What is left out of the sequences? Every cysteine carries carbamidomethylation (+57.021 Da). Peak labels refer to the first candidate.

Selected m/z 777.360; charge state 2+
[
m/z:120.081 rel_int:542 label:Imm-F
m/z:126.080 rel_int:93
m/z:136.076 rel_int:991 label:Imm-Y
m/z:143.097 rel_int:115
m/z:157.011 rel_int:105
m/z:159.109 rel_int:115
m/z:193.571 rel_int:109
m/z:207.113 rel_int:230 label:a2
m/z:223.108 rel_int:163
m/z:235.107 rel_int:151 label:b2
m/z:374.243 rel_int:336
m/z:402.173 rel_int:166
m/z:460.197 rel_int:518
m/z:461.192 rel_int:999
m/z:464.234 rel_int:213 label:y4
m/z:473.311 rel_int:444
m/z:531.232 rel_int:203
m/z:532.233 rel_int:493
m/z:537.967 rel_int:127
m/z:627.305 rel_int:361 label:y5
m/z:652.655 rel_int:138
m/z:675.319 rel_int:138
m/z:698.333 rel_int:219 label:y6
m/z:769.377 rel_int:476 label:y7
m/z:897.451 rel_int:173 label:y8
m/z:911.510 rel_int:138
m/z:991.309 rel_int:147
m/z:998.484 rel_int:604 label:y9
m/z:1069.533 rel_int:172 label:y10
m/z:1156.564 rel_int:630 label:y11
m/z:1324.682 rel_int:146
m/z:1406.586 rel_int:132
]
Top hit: FSYSATQAAYTTDK (prob. 99%)
Modifications: none; Formula: C69H100N16O25; Matched intensity: 50%; Bonds covered: 9 of 13; Source protein: Eukaryotic translation initiation factor 3 subunit I (LOC113494477, A0A7E5VK21); Residues: 101-114; Taxon: Trichoplusia ni; Peptide ends: one end was not made by the enzyme; Order not shown by the fragments: F1-S2, T11-K14

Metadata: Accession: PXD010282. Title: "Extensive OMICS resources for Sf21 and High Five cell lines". Species listed for the study: Spodoptera frugiperda and Trichoplusia ni. The sample was digested using trypsin. Fragments with a clear isotope pattern were recalculated as singly charged ions.